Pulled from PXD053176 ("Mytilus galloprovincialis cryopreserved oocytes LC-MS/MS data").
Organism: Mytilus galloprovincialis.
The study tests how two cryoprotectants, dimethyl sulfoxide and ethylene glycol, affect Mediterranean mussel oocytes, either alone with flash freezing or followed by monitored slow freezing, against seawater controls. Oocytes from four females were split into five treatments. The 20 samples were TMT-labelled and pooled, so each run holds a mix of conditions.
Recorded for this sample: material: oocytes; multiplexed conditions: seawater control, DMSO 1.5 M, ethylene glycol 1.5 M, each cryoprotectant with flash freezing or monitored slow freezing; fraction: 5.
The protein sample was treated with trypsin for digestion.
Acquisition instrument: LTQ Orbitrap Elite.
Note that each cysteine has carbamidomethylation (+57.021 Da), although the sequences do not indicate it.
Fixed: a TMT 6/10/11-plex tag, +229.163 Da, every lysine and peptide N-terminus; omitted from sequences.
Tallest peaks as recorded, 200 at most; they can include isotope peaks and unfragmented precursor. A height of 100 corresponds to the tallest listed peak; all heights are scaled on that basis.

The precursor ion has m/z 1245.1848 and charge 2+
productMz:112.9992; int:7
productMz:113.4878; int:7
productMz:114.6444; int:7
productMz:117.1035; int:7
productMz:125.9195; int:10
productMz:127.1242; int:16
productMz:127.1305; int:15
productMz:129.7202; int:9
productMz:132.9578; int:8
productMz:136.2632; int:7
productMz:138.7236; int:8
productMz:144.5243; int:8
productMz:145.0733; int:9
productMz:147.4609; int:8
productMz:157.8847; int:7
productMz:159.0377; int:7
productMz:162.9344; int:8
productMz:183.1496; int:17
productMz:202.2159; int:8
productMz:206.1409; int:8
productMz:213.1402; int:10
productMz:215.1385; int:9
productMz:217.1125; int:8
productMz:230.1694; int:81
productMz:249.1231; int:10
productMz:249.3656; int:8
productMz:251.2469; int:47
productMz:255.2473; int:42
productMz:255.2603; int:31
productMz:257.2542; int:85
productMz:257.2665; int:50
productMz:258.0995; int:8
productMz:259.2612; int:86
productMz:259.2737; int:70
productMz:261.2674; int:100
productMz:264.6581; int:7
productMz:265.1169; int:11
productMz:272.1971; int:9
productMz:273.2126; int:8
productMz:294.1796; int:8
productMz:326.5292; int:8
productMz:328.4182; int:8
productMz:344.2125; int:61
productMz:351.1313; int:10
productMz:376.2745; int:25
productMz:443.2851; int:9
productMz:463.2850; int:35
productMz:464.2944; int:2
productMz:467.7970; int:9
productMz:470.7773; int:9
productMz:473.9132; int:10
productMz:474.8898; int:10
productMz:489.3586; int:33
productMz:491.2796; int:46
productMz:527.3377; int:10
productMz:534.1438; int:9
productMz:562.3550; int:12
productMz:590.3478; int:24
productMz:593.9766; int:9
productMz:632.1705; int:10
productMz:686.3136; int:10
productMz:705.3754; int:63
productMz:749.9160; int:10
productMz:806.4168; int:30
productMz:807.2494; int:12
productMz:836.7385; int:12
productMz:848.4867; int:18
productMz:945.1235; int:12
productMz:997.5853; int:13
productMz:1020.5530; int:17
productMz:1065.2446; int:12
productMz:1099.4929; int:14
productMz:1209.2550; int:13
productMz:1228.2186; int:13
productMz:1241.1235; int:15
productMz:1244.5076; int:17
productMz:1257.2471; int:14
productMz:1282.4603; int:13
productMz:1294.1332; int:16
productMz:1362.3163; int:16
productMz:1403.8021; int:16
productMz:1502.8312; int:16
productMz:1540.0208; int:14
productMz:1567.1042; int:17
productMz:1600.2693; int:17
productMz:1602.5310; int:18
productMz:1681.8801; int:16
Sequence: NFVN[Deamidated]TLTFYTPITEELK (99%)
Theoretical neutral mass: 2488.3507 Da | Backbone bonds with an ion: 9 of 16 | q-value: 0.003 | Protein: VWFD domain-containing protein (MGAL_10B075027, A0A8B6DL53) | Position in protein: 9-25 | Species: Mytilus galloprovincialis | Order not shown by the fragments: L6-T7, F8-I12, T13-E15
What each peak is:
127.1242	reporter ion
127.1305	reporter ion
230.1694	cleaved tag
344.2125	b1
376.2745	y1
463.2850	a2
489.3586	y2
491.2796	b2
562.3550	a3
590.3478	b3
705.3754	b4
806.4168	b5
848.4867	y5
1020.5530	b7